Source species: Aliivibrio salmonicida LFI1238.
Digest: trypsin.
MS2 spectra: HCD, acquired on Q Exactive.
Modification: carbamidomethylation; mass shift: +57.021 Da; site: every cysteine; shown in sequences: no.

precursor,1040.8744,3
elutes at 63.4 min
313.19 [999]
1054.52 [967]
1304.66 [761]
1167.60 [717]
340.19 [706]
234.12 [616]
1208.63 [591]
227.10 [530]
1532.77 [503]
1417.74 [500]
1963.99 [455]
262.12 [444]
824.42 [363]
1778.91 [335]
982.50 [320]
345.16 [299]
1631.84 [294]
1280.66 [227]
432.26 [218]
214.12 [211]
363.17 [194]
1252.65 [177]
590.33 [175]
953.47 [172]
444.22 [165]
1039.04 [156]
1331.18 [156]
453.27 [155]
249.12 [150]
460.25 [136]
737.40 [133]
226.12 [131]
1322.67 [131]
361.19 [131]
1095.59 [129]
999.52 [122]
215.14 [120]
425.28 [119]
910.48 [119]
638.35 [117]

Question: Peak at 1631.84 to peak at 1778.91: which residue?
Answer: The step is 147.07; phenylalanine (F) has residue mass 147.07 and matches it.

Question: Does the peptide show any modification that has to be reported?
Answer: The answer is no.

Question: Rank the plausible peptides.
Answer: VVNFTGSPELIGQFVDLHITESFTNSLR (confidence 0.99)

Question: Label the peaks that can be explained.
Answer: y5 = 590.33, y6 = 737.40, y7 = 824.42, y8 = 953.47, y9 = 1054.52, y10 = 1167.60, y11 = 1304.66, y12 = 1417.74, y13 = 1532.77, y14 = 1631.84, y15 = 1778.91, y17 = 1963.99, y17^2+ = 982.50, y18^2+ = 1039.04, y19^2+ = 1095.59, y21^2+ = 1208.63, y23^2+ = 1280.66, y24^2+ = 1331.18, b3 = 313.19, b4 = 460.25, y24-NH3^2+ = 1322.67, a4 = 432.26, int VN = 214.12, int IT = 215.14, int PE = 227.10, int NF-CO = 234.12, int FT = 249.12, int NF = 262.12, int PEL = 340.19, int NFT-H2O = 345.16, int VNF = 361.19, int NFT = 363.17, int PELI = 453.27, int PELIGQ = 638.35

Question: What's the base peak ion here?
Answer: m/z 313.19: b3, the first 3 residues (VVN), charge 1+.